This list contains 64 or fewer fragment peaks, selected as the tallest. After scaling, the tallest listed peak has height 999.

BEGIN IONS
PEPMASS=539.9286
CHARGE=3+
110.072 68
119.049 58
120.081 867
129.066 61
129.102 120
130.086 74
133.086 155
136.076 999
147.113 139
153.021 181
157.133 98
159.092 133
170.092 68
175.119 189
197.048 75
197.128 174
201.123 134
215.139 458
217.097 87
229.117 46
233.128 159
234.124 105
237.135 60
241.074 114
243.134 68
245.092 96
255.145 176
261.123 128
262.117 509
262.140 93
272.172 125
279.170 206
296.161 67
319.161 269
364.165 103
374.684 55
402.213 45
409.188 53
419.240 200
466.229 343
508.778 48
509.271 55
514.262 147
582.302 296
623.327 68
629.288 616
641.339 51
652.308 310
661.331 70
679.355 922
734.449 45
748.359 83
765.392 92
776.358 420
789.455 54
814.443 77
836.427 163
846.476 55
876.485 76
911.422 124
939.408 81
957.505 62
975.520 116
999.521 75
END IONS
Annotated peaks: {"y1 +R": 175.119, "y2 +P": 272.172, "y3 +F": 419.240, "y4 +Y": 582.302, "y5 +P": 679.355, "b2 +DL": 229.117, "b4 +RE": 514.262, "b5 +D": 629.288, "b6 +F": 776.358, "y2-NH3": 255.145, "y3-NH3": 402.213, "a2": 201.123, "a6": 748.359, "int(YP-CO)": 233.128, "int(YP)": 261.123, "imm. F": 120.081, "imm. Y": 136.076}
Candidates:
* DLREDFYPYFPR: confident
PTMs: none
Precursor mass error: +1.0 ppm

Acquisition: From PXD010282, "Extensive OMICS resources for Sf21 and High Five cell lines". Organisms in this study: Spodoptera frugiperda and Trichoplusia ni. Sample details: strain: Sf21; material: cells; extract: tryptic peptides, high pH reversed-phase prefractionated; method: MaxQuant Andromeda peak list, HCD FTMS. Enzymatic digestion was performed using trypsin. Where isotope peaks gave a fragment's charge, it was converted to its singly charged m/z.